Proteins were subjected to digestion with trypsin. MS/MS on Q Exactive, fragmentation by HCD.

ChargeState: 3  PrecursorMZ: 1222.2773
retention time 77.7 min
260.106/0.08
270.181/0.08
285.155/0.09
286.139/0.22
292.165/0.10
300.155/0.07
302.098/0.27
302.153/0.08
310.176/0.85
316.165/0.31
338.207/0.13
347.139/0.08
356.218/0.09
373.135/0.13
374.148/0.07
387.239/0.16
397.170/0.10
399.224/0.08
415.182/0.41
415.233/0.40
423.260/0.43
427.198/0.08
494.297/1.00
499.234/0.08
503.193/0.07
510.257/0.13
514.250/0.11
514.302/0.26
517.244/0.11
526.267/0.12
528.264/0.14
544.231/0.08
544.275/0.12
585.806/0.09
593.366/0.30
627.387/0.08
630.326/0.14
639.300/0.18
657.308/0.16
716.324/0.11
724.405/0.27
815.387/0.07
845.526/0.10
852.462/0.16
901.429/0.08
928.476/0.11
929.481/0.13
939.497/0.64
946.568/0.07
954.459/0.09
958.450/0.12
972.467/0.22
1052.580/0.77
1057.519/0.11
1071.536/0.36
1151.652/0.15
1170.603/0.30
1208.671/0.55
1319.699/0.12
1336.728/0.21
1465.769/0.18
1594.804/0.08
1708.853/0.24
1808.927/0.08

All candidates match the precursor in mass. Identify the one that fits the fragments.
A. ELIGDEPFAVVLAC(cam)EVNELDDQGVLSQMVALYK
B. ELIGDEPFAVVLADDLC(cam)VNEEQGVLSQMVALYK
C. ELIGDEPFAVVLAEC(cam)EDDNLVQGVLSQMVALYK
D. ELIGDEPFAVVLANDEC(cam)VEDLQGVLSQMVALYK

Best fit: B
Series b and y, matched ions: 19 for A, 21 for B, 18 for C and 18 for D.

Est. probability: 99%
Fragment ions:
* 260.106 = internal C(cam)V
* 270.181 = internal AVV
* 285.155 = internal QGV
* 286.139 = internal IGD
* 292.165 = y2-H2O
* 300.155 = internal LAD
* 302.098 = internal GDE
* 302.153 = internal MVA
* 310.176 = y2
* 316.165 = internal PFA
* 338.207 = b3-H2O
* 347.139 = internal SQM
* 356.218 = b3
* 373.135 = internal NEE
* 374.148 = internal C(cam)VN
* 399.224 = internal LIGD
* 415.182 = internal IGDE
* 415.233 = internal PFAV
* 423.260 = y3
* 494.297 = y4
* 503.193 = internal C(cam)VNE
* 510.257 = b5-H2O
* 514.302 = internal PFAVV
* 528.264 = b5
* 593.366 = y5
* 627.387 = internal PFAVVL
* 639.300 = b6-H2O
* 657.308 = b6
* 724.405 = y6
* 852.462 = y7
* 901.429 = b8
* 939.497 = y8
* 954.459 = b9-H2O
* 972.467 = b9
* 1052.580 = y9
* 1071.536 = b10
* 1151.652 = y10
* 1170.603 = b11
* 1208.671 = y11
* 1319.699 = y12-NH3
* 1336.728 = y12
* 1465.769 = y13
* 1594.804 = y14
* 1708.853 = y15